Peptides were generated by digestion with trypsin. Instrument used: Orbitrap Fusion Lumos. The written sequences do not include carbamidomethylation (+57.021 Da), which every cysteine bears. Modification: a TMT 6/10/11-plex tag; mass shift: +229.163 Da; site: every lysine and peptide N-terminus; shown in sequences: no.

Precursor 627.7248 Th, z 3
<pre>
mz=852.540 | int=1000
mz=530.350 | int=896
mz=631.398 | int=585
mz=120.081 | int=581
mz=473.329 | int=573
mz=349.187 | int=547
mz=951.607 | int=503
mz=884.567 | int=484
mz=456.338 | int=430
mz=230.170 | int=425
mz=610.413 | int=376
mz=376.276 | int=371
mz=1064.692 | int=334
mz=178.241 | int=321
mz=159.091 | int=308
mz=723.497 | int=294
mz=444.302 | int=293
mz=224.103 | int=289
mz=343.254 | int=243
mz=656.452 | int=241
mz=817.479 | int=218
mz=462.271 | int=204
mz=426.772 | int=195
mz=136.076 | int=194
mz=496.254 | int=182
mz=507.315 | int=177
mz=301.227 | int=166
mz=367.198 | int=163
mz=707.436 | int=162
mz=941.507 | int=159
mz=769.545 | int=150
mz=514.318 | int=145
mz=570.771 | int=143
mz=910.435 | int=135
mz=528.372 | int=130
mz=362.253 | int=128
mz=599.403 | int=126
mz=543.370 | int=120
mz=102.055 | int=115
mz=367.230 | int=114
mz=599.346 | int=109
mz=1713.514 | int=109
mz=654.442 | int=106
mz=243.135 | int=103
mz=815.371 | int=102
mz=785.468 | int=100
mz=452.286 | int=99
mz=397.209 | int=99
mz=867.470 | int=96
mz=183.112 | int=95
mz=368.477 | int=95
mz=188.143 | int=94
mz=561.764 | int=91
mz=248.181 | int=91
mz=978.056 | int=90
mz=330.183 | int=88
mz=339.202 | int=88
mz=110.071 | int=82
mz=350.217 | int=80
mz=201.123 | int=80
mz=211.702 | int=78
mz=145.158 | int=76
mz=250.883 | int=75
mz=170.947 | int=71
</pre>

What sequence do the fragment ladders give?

The uncharged mass of the precursor at m/z 627.7248 (3+) is 1880.153 Da.

Beginning at water plus a proton (19.018), read the y ions from the C-terminus:
y1 376.276: +357.258 = K(+229.16)
y2 473.329: +97.053 = P
y3 530.350: +57.021 = G
y4 631.398: +101.048 = T
y5 817.479: +186.081 = W
MH+ exceeds the last y ion by 1063.68, corresponding to a gap of unknown composition

b ladder from the N-terminus, baseline proton = 1.007:
b1 343.254: +342.247 = L/I with the terminal +229.16
b2 456.338: +113.084 = L/I
b4 610.413: +154.075 = a gap that may be G + P (this step gives no order)
b5 723.497: +113.084 = L/I
b6 852.540: +129.043 = E
b7 951.607: +99.067 = V
b8 1064.692: +113.085 = L/I

That gives LL{154.075}LEVLWTGPK; these steps do not settle the rest. Leu and Ile weigh the same, so both are written L.

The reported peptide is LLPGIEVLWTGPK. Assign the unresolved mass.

The gap of 154.075 is PG, calculated 154.074.
Whole peptide: calculated 1880.154 Da, measured 1880.153.

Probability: 99%
Interpreted peaks:
y1: 376.276
y2: 473.329
y3: 530.350
y4: 631.398
y5: 817.479
b1: 343.254
b2: 456.338
b4: 610.413
b5: 723.497
b6: 852.540
b7: 951.607
b8: 1064.692
int(IE): 243.135
int(PGIE): 397.209
Imm-E: 102.055
Imm-W: 159.091
tag ion: 230.170